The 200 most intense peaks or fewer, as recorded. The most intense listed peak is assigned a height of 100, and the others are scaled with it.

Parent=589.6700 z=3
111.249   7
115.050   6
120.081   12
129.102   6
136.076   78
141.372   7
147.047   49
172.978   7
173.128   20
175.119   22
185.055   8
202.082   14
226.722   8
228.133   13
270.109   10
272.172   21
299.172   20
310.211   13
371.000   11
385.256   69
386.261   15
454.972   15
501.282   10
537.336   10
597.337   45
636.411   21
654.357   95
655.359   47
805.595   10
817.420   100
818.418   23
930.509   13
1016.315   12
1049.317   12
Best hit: SNPVILNVLYGPDLPR (0.90)
Mods: none; Molecular formula: C81H131N21O23; Calculated mass: 1765.9727 Da; Intensity explained: 77%; Source protein: Pregnancy-specific beta-1-glycoprotein 9 (PSG9, Q00887); Location: 321-336; Organism: Homo sapiens
Fragment annotation: 175.119 [y1], 272.172 [y2], 385.256 [y3], 597.337 [y5], 299.172 [y5++], 654.357 [y6], 817.420 [y7], 930.509 [y8], 202.082 [b2], 185.055 [b2-NH3], 228.133 [int LN], 270.109 [int GPD], 310.211 [int PVI], 537.336 [int PVILN], 636.411 [int PVILNV], 136.076 [immonium Y], 386.261 [y3 13C], 655.359 [y6 13C], 818.418 [y7 13C]

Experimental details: The specimen is from Homo sapiens. Peptides were produced with trypsin as the protease. Ions fragmented via HCD.